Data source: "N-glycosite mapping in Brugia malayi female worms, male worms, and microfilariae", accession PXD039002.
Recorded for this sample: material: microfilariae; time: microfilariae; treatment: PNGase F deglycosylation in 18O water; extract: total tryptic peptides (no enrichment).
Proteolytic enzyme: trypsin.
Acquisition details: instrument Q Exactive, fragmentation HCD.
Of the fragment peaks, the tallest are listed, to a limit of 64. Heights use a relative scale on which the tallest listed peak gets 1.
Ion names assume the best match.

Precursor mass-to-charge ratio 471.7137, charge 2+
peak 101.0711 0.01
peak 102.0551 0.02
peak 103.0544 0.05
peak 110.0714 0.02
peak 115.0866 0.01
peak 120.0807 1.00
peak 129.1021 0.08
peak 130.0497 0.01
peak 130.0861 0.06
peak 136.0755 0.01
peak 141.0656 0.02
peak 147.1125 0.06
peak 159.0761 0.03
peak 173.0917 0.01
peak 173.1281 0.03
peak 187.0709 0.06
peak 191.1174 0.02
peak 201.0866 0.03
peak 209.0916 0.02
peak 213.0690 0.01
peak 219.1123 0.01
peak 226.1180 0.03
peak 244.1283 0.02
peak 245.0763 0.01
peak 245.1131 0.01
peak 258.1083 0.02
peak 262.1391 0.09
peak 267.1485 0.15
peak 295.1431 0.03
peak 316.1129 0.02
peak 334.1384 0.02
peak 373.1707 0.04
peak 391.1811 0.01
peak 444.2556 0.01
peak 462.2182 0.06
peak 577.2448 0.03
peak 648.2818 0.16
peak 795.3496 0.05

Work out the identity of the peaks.
147.1125 is y1 +K | 262.1391 is y2 +D | 391.1811 is y3 +E | 462.2182 is y4 +A | 577.2448 is y5 +D | 648.2818 is y6 +A | 795.3496 is y7 +F | 295.1431 is b2 +FF | 129.1021 is y1-H2O | 130.0861 is y1-NH3 | 244.1283 is y2-H2O | 245.1131 is y2-NH3 | 373.1707 is y3-H2O | 267.1485 is a2 | 159.0761 is AD-CO internal | 173.0917 is AE-CO internal | 187.0709 is AD internal | 191.1174 is FA-CO internal | 201.0866 is AE internal | 219.1123 is FA internal | 245.0763 is ED internal | 258.1083 is ADA internal | 316.1129 is DAE internal | 334.1384 is FAD internal | 102.0551 is immonium E | 120.0807 is immonium F

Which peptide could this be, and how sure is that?
FFADAEDK
Estimated confidence: 99%